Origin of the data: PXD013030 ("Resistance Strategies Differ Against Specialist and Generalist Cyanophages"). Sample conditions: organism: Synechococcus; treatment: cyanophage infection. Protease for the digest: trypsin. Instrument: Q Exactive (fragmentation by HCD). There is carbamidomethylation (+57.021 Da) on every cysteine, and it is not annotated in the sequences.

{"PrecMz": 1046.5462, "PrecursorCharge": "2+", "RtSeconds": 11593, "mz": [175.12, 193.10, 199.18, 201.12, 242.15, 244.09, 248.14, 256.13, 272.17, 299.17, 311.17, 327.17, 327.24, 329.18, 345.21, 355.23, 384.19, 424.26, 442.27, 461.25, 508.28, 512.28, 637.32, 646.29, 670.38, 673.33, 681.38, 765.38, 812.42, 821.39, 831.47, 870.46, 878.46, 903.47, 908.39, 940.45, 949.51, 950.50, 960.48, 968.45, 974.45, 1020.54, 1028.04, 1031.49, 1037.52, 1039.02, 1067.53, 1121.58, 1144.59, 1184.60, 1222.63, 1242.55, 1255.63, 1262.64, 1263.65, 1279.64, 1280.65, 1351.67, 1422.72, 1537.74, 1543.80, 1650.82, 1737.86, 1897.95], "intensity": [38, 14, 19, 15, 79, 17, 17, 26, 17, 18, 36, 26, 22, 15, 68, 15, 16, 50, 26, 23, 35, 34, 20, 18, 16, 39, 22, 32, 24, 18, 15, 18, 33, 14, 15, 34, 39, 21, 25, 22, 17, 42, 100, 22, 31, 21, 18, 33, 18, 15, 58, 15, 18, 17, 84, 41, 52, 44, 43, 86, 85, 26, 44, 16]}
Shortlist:
- AGLLSLDAETTAALQEYPTK - 99%
Mods: none
Error: +2.0 ppm
Cleavage: one end was not made by the enzyme
Marked peaks:
y3 345.21
y4 508.28
y5 637.32
y6 765.38
y7 878.46
y8 949.51
y9 1020.54
y10 1121.58
y11 1222.63
y12 1351.67
y13 1422.72
y14 1537.74
y15 1650.82
y16 1737.86
b3 242.15
b4 355.23
b5 442.27
b7 670.38
b9 870.46
b5-H2O 424.26
a4 327.24
p-H2O²⁺ 1037.52
internal-LS 201.12